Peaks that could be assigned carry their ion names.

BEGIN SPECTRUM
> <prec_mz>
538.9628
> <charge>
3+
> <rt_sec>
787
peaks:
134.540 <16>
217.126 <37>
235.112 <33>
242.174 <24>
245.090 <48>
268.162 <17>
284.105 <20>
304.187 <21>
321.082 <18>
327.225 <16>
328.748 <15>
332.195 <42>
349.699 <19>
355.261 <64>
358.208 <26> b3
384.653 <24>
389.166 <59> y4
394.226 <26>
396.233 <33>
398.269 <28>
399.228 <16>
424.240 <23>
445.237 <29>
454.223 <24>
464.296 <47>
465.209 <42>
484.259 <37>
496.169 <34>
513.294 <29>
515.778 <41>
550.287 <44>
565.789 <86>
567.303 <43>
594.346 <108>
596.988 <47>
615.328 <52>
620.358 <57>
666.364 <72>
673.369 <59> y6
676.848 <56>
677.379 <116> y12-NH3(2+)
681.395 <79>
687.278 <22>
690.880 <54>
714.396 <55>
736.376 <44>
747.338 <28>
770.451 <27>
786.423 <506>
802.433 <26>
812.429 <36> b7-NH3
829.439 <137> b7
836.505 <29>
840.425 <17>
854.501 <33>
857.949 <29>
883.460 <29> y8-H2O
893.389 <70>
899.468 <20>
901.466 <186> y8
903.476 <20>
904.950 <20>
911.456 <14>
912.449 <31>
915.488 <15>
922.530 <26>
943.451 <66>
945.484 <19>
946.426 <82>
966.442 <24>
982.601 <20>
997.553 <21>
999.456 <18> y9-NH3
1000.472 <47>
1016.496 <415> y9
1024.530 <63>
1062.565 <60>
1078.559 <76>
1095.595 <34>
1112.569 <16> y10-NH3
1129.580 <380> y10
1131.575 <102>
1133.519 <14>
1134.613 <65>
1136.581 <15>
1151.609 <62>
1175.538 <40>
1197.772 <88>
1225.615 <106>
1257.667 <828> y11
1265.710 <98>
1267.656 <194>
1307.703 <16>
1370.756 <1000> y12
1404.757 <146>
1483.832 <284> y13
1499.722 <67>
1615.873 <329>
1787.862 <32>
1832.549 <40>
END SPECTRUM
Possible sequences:
1. MILKIDDIRKPGES (0.99)
Molecular formula: C70H123N19O22S
Monoisotopic mass: 1613.8811 Da
Share of listed intensity explained: 44%
Bond coverage: 9 of 13
Organism: Mus musculus
Observed mass: 1613.867 Da
Order not shown by the fragments: R9-K10, P11-S14

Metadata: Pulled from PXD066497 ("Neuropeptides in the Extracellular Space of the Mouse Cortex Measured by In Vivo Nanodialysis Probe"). The sample was sourced from Mus musculus. Digestion: none; peptides measured without protease treatment. MS instrument: timsTOF Pro.